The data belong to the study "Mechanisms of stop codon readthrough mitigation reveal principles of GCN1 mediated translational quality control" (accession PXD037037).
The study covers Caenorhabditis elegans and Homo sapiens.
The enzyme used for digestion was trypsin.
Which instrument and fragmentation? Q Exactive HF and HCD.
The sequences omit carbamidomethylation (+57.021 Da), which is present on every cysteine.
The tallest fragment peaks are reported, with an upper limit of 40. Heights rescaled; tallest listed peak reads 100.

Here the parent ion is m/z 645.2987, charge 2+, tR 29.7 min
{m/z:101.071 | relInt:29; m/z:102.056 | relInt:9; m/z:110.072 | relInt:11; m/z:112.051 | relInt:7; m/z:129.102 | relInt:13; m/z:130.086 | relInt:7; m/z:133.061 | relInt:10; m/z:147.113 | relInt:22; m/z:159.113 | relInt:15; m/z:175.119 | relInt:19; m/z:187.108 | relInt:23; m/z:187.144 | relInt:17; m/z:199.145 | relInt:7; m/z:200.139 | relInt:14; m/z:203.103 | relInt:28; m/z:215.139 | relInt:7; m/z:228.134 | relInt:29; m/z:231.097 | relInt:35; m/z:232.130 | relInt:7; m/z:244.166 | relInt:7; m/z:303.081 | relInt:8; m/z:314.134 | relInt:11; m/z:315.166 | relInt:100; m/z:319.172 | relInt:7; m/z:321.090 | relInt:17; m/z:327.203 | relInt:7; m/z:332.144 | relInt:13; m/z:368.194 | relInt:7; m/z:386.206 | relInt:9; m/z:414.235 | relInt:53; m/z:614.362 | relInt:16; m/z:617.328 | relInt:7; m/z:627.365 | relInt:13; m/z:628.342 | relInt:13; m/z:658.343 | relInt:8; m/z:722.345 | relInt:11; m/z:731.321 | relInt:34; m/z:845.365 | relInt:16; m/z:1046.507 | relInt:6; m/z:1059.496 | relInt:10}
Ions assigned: 147.113 (y1 +K) | 731.321 (y6) | 845.365 (y7 +N) | 1059.496 (y9 +TL) | 231.097 (b2 +TE) | 332.144 (b3 +T) | 129.102 (y1-H2O) | 130.086 (y1-NH3) | 386.206 (y3-H2O) | 314.134 (b3-H2O) | 203.103 (a2) | 101.071 (Imm-Q) | 102.056 (Imm-E)
Best hit: TETLNPDDQEK
How sure: secure, 99%
Next best: none close
PTMs: none; Matched intensity: 35%; Cleavages seen: 5 of 10; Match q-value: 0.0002; From protein: Microsomal triglyceride transfer protein homolog (dsc-4, G5ECG7); Location: 569-579; Organism: Caenorhabditis elegans; Neutral mass: 1288.583 Da